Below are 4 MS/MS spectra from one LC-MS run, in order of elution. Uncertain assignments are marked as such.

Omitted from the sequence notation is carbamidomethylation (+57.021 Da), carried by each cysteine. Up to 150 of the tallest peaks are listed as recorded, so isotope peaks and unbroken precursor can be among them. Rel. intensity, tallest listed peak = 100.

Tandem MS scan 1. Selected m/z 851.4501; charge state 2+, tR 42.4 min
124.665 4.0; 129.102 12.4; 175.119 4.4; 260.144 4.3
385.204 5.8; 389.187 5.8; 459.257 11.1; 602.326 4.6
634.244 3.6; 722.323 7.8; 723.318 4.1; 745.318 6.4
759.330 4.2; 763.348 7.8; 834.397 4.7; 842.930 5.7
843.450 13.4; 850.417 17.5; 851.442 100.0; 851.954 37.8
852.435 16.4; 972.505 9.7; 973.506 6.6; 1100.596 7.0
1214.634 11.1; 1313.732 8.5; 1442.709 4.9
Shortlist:
- MKEVNKEQIEQAVR [fairly high]
Fragment matches:
175.119,y_1 +R
602.326,y_5
972.505,y_8 +EQI
1214.634,y_10 +NK
1313.732,y_11 +V
260.144,b_2 +MK
389.187,b_3 +E
1100.596,b_9
842.930,prec-NH3 2+
973.506,y_8 13C

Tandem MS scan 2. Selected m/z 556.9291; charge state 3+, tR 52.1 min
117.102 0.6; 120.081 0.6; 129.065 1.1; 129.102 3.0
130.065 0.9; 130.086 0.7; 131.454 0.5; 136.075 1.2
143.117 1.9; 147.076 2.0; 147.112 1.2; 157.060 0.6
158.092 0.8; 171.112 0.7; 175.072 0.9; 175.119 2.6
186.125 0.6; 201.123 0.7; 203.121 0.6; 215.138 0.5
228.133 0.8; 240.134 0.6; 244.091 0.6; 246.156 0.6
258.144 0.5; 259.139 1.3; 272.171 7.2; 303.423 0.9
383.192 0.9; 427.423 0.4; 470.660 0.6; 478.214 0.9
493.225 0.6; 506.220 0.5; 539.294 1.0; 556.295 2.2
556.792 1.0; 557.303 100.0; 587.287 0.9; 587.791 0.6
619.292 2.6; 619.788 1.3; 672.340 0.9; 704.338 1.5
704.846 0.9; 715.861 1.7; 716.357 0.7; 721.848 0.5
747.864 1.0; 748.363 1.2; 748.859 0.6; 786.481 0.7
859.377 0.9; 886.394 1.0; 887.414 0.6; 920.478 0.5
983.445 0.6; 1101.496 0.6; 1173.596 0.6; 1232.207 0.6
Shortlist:
- SSSGLSDDEIERM[+15.9949]VK [fairly high]
Fragment matches:
147.112,y_1 +K
920.478,y_7
619.292,y_10 2+ +SDD
704.338,y_12 2+ +GL
747.864,y_13 2+ +S
175.072,b_2 +SS
129.102,y_1-H2O
130.086,y_1-NH3
587.287,y_10-CH4SO 2+
672.340,y_12-CH4SO 2+
715.861,y_13-CH4SO 2+
157.060,b_2-H2O
244.091,b_3-H2O
147.076,a_2
240.134,int SGL-H2O
258.144,int SGL
587.791,y_10-CH4SO 2+ 13C
619.788,y_10 2+ 13C
704.846,y_12 2+ 13C
716.357,y_13-CH4SO 2+ 13C
748.363,y_13 2+ 13C
748.859,y_13 2+ 13C2

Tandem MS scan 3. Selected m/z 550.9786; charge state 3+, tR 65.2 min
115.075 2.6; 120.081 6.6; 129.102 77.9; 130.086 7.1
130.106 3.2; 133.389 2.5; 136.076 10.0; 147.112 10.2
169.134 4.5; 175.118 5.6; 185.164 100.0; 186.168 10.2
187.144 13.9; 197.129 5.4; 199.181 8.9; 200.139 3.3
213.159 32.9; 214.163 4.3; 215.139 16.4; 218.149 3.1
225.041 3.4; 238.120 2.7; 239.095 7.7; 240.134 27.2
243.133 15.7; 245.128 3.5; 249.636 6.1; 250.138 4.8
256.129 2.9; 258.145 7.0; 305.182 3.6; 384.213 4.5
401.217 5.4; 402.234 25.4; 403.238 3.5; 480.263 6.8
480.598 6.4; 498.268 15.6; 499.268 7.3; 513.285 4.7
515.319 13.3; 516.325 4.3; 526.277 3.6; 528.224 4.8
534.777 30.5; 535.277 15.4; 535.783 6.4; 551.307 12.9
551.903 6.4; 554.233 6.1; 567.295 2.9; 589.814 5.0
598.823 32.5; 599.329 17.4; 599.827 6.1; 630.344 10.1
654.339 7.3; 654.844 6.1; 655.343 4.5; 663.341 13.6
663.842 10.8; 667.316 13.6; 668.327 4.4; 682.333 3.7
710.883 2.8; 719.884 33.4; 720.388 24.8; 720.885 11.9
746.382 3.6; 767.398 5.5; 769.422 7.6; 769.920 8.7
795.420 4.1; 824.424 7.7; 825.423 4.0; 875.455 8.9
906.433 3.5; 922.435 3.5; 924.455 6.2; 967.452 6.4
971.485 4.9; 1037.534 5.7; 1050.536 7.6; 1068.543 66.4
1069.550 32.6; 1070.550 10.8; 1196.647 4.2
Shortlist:
- LVIEKPFGHDLPSAK [high]
Fragment matches:
147.112,y_1 +K
218.149,y_2 +A
305.182,y_3 +S
402.234,y_4 +P
515.319,y_5 +L
630.344,y_6 +D
767.398,y_7 +H
824.424,y_8 +G
971.485,y_9 +F
1068.543,y_10 +P
534.777,y_10 2+
1196.647,y_11 +K
598.823,y_11 2+
663.341,y_12 2+ +E
719.884,y_13 2+ +I
480.263,y_13 3+
769.422,y_14 2+ +V
513.285,y_14 3+
213.159,b_2 +LV
129.102,y_1-H2O
130.086,y_1-NH3
200.139,y_2-H2O
1050.536,y_10-H2O
589.814,y_11-H2O 2+
654.339,y_12-H2O 2+
710.883,y_13-H2O 2+
185.164,a_2
215.139,int IE-CO
238.120,int PSA-H2O
240.134,int EK-H2O
243.133,int IE
245.128,int PF
256.129,int PSA
258.145,int EK
554.233,int PFGHD
667.316,int PFGHDL
120.081,imm(F)
130.106,y_1-H2O 13C
186.168,a_2 13C
214.163,b_2 13C
403.238,y_4 13C
480.598,y_13 3+ 13C
516.325,y_5 13C
535.277,y_10 2+ 13C
535.783,y_10 2+ 13C2
599.329,y_11 2+ 13C
599.827,y_11 2+ 13C2
654.844,y_12-H2O 2+ 13C
655.343,y_12-H2O 2+ 13C2
663.842,y_12 2+ 13C
720.388,y_13 2+ 13C
720.885,y_13 2+ 13C2
769.920,y_14 2+ 13C
825.423,y_8 13C
1069.550,y_10 13C
1070.550,y_10 13C2

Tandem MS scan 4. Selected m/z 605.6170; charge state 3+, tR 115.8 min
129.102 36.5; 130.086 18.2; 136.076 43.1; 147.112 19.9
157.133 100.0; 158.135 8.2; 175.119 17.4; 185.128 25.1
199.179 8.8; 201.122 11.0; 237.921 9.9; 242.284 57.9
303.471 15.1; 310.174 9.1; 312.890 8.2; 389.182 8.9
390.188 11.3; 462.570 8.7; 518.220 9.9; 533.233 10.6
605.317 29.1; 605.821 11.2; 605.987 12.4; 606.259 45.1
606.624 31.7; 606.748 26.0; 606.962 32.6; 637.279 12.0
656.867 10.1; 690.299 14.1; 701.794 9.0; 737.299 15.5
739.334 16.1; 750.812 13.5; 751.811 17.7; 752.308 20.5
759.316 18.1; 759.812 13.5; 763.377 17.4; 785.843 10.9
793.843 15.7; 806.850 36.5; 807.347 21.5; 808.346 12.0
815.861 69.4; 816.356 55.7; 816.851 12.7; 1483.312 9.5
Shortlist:
- LAKEYEATLEECCAK [low]
Fragment matches:
147.112,y_1 +K
751.811,y_12 2+
815.861,y_13 2+ +K
185.128,b_2 +LA
129.102,y_1-H2O
130.086,y_1-NH3
201.122,y_2-NH3
806.850,y_13-H2O 2+
157.133,a_2
136.076,imm(Y)
158.135,a_2 13C
752.308,y_12 2+ 13C
807.347,y_13-H2O 2+ 13C
816.356,y_13 2+ 13C
816.851,y_13 2+ 13C2

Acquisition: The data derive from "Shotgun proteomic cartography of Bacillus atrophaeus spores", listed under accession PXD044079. The biological material was derived from Bacillus atrophaeus ATCC 9372. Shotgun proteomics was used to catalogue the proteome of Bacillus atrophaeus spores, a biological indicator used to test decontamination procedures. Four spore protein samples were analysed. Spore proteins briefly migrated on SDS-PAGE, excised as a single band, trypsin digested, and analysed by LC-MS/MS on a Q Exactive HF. Sample details: strain: ATCC 9372; material: spores; extract: SDS-PAGE single band, trypsin digest. Digestion was done with trypsin. Source instrument: Q Exactive HF.